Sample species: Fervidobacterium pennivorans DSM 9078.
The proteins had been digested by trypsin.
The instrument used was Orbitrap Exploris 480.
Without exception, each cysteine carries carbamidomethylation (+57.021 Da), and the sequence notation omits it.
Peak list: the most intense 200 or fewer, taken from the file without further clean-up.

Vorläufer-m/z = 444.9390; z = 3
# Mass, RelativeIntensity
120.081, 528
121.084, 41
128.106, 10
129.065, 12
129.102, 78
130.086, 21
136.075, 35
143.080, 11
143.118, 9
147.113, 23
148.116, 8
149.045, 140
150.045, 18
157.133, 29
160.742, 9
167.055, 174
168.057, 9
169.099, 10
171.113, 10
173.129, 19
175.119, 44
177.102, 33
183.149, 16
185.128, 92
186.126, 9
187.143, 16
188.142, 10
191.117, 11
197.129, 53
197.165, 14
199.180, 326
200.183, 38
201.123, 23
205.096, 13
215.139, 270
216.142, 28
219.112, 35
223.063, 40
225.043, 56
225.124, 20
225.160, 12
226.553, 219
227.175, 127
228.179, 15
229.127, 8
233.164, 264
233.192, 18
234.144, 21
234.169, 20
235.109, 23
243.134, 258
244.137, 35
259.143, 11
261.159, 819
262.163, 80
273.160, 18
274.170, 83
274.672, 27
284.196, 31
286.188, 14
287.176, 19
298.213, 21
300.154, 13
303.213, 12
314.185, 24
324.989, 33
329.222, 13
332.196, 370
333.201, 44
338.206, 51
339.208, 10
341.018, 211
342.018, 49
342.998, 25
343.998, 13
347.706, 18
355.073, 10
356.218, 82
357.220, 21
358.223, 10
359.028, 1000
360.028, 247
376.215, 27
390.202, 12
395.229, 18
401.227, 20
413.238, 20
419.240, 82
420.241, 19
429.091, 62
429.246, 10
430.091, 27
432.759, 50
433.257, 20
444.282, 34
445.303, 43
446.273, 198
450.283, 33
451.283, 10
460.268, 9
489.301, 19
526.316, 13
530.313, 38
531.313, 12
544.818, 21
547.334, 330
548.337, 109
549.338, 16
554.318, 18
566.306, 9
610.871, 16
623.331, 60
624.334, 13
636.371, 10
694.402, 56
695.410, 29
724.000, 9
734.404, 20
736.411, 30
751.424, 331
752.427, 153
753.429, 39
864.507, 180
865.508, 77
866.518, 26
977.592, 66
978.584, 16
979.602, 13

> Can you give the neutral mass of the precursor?
Multiplying (m/z − 1.00728) by 3 gives a neutral mass of 1331.795 Da.

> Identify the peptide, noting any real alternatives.
LLELLGFPFRK (confidence 0.99)

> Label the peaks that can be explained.
120.081 -> Imm-F | 751.424 -> y6 | 547.334 -> y4 | 199.180 -> a2 | 864.507 -> y7 | 752.427 -> y6 iso1 | 227.175 -> b2 | 548.337 -> y4 iso1 | 274.170 -> y4²⁺ | 356.218 -> b3 | 129.102 -> y1-H2O | 865.508 -> y7 iso1 | 977.592 -> y8 | 694.402 -> y5 | 338.206 -> b3-H2O | 432.759 -> y7²⁺ | 121.084 -> Imm-F iso1 | 753.429 -> y6 iso2 | 530.313 -> y4-NH3 | 200.183 -> a2 iso1 | 450.283 -> y3 | 284.196 -> int. LLG | 695.410 -> y5 iso1 | 376.215 -> y6²⁺ | 274.672 -> y4²⁺ iso1 | 866.518 -> y7 iso2 | 147.113 -> y1 | 130.086 -> y1-NH3 | 357.220 -> b3 iso1 | 544.818 -> y9-H2O²⁺ | 734.404 -> y6-NH3 | 433.257 -> y7²⁺ iso1 | 401.227 -> int. PFR | 413.238 -> int. ELLG | 489.301 -> y8²⁺ | 347.706 -> y5²⁺ | 549.338 -> y4 iso2 | 228.179 -> b2 iso1 | 286.188 -> y2-NH3 | 531.313 -> y4-NH3 iso1 | 303.213 -> y2 | 451.283 -> y3 iso1 | 339.208 -> b3-H2O iso1 | 358.223 -> b3 iso2

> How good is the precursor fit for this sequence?
Compared with the calculated m/z (444.9395), the error amounts to -1.0 ppm.

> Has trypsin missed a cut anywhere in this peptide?
1, after R10.

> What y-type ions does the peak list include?
y1, y2, y3, y4, y5, y6, y7 and y8.